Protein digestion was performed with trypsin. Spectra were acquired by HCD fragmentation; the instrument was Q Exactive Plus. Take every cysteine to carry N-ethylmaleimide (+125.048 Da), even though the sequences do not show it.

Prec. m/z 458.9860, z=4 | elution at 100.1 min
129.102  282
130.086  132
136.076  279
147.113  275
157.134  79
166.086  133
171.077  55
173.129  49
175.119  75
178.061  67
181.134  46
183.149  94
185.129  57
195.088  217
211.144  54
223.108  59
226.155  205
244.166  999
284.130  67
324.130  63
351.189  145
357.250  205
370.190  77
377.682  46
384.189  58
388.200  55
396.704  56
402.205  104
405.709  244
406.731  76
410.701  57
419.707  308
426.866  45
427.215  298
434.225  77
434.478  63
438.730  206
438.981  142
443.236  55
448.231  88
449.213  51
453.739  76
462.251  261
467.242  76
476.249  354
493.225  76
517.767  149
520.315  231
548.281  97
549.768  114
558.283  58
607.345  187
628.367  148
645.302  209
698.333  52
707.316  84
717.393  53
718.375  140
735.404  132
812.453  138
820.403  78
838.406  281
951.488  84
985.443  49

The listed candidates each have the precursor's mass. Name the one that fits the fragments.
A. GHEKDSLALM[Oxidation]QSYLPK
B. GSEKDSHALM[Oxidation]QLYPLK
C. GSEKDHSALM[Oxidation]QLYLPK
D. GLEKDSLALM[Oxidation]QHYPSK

Answer: A (GHEKDSLALM[Oxidation]QSYLPK). Counting the matched b and y ions gives 15 for A, 4 for B, 5 for C and 1 for D.

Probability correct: 99%
What each peak is:
m/z 147.113: y1
m/z 244.166: y2
m/z 357.250: y3
m/z 520.315: y4
m/z 607.345: y5
m/z 735.404: y6
m/z 195.088: b2
m/z 324.130: b3
m/z 284.130: b5^2
m/z 384.189: b7^2
m/z 838.406: b8
m/z 419.707: b8^2
m/z 951.488: b9
m/z 476.249: b9^2
m/z 549.768: b10^2
m/z 129.102: y1-H2O
m/z 130.086: y1-NH3
m/z 226.155: y2-H2O
m/z 717.393: y6-H2O
m/z 718.375: y6-NH3
m/z 820.403: b8-H2O
m/z 410.701: b8-H2O^2
m/z 467.242: b9-H2O^2
m/z 157.134: int LA-CO
m/z 183.149: int LP-CO
m/z 185.129: int LA
m/z 211.144: int LP
m/z 136.076: Y immonium